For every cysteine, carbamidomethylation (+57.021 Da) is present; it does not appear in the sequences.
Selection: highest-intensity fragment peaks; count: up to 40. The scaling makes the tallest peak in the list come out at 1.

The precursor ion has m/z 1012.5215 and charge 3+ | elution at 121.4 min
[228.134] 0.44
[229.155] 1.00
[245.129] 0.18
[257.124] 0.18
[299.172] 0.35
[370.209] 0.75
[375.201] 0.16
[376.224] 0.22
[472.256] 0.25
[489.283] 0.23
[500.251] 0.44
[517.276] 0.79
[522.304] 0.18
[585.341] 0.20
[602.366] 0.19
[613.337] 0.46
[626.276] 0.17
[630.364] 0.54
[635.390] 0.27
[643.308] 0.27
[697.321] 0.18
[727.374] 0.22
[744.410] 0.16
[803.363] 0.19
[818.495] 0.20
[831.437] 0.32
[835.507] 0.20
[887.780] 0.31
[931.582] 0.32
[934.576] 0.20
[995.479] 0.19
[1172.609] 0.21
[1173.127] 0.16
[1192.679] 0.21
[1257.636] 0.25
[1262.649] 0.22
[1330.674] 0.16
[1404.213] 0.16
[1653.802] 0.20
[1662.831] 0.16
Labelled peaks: 229.16 is y2, 376.22 is y3, 522.30 is b5, 635.39 is b6, 835.51 is b8, 934.58 is b9, 1257.64 is y21^2+, 1330.67 is b23^2+, 1404.21 is b24^2+
Peptide call: VTLAHLTVVQELCDM[Oxidation]DLLKTPEHFPI (55%) / VTLAHLTVVQELCDMDLLKTP[Oxidation]EHFPI (5%)
Neutral mass: 3034.543 Da

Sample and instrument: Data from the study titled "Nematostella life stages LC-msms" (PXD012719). Biological source: Nematostella vectensis. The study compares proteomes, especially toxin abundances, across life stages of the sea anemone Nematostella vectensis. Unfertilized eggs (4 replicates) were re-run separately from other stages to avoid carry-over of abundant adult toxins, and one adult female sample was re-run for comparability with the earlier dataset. Proteins were subjected to digestion with trypsin. How were the spectra acquired? On Q Exactive, using HCD.